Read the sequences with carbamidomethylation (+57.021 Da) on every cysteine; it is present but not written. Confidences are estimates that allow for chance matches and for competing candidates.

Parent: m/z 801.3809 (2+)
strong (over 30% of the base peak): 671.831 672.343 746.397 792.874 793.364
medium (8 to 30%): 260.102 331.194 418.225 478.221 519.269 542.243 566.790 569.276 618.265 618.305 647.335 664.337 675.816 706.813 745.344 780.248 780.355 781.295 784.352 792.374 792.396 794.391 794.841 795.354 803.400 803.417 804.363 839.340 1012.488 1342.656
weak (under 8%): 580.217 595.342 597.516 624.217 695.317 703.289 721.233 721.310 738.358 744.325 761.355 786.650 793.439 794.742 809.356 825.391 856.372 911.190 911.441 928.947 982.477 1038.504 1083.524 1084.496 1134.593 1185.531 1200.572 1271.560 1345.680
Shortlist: {"QMPNFTHVQTSPSK": 0.99}
Error: -12.2 ppm | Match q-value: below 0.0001 | Measured neutral mass: 1600.747 Da | Order not fixed by the main ion series: Q1-M2, P3-F5, T6-H7, P12-K14
Marked peaks: b_2 (260.102); y_3 (331.194); y_4 (418.225); b_8^2 (478.221); y_5 (519.269); b_9^2 (542.243); b_5 (618.265); y_6 (647.335); y_12^2 (671.831); b_12-H2O^2 (675.816); y_7 (746.397); precursor-H2O^2 (792.396); precursor-NH3^2 (792.874); b_7-NH3 (839.340); b_7 (856.372); b_11 (1271.560); y_12 (1342.656)

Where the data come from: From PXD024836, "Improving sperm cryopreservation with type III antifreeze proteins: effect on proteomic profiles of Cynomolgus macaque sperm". The sample: organism: Macaca fascicularis; material: sperm. The digest was prepared with trypsin. Spectra from timsTOF Pro.